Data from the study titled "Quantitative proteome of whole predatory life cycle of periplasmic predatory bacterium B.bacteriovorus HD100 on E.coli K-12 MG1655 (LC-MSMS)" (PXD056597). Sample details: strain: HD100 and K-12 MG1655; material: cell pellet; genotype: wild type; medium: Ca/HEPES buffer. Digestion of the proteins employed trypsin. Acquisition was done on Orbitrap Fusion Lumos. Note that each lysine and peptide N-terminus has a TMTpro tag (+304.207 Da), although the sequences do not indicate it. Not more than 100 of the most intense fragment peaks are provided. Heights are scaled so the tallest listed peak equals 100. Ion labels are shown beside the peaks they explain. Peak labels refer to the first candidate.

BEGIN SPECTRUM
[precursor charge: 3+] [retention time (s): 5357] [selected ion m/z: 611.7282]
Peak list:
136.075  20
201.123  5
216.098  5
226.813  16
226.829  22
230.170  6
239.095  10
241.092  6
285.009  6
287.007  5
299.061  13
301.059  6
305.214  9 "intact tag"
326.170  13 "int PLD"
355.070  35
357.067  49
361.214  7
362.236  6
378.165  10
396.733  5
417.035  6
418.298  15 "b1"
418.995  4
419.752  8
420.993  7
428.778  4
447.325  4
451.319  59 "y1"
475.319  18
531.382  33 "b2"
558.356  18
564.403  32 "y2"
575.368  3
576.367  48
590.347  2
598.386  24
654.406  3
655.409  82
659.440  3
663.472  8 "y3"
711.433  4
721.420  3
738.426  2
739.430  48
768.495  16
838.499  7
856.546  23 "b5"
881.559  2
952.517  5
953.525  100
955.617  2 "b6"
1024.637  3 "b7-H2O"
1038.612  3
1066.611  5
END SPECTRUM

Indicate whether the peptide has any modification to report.
None.

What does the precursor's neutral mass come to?
Subtract 1.00728 from the m/z and multiply the result by 3: 1832.163 Da.

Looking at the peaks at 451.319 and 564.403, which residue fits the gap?
The difference is 113.084, which corresponds to leucine or isoleucine (L/I), residue mass 113.084.

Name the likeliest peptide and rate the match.
#1 IIPLDVSQVLK: confident, 99%

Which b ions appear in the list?
b1, b2, b5 and b6.

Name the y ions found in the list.
y1, y2 and y3.

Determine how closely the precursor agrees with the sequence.
With a calculated m/z of 611.7283, the error comes to -0.2 ppm.